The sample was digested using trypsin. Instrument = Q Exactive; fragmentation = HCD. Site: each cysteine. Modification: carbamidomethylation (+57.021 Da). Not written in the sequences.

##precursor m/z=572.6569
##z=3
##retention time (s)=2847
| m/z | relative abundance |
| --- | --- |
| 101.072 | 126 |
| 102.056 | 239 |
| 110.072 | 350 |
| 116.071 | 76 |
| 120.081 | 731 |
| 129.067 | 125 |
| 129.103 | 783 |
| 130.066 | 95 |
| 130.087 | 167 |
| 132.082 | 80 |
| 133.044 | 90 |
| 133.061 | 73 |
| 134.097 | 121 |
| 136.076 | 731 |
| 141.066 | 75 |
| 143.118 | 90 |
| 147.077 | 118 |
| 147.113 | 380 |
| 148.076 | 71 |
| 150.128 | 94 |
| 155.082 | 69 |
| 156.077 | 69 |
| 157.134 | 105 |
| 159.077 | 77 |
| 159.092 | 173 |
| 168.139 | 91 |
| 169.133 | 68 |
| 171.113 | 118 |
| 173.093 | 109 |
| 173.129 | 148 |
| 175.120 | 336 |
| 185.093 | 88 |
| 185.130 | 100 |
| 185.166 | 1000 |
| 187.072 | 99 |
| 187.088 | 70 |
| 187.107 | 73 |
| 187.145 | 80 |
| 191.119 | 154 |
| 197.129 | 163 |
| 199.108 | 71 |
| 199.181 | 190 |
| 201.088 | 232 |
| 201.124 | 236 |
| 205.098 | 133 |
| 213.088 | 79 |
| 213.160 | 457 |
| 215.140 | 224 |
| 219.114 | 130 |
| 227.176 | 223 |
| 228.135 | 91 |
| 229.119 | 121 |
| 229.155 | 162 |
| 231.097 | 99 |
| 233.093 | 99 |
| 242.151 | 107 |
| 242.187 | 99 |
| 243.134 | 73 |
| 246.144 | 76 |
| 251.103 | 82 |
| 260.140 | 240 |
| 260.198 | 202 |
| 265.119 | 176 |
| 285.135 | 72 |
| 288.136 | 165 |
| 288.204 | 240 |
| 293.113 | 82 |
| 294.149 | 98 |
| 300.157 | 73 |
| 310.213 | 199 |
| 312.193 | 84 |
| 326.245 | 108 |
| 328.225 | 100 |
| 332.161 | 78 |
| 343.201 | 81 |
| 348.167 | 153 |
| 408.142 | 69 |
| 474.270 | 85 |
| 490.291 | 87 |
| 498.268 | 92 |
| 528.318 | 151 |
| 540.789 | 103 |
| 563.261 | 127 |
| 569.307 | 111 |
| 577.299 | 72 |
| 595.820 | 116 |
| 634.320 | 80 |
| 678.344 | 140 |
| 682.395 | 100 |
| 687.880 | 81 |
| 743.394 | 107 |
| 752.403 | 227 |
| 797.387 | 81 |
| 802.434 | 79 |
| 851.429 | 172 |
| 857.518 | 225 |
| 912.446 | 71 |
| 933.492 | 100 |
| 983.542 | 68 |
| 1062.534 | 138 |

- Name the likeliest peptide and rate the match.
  {"LVEALKENDTLTEIK": "99%"}

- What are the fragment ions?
  - immonium E, 102.056
- y1-H2O, 129.103
- y1-NH3, 130.087
- y1, 147.113
- a2, 185.166
- b2, 213.160
- y2-H2O, 242.187
- y2, 260.198
- int(VEA), 300.157
- y4, 490.291
- y10++, 595.820
- y12++, 687.880
- y13-H2O++, 743.394
- y13++, 752.403
- y8, 933.492
- y9, 1062.534

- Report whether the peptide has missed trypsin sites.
  1, located after K6.

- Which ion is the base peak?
  Peak at m/z 185.166, assigned a2: the first 2 residues (LV), charge 1+, minus CO.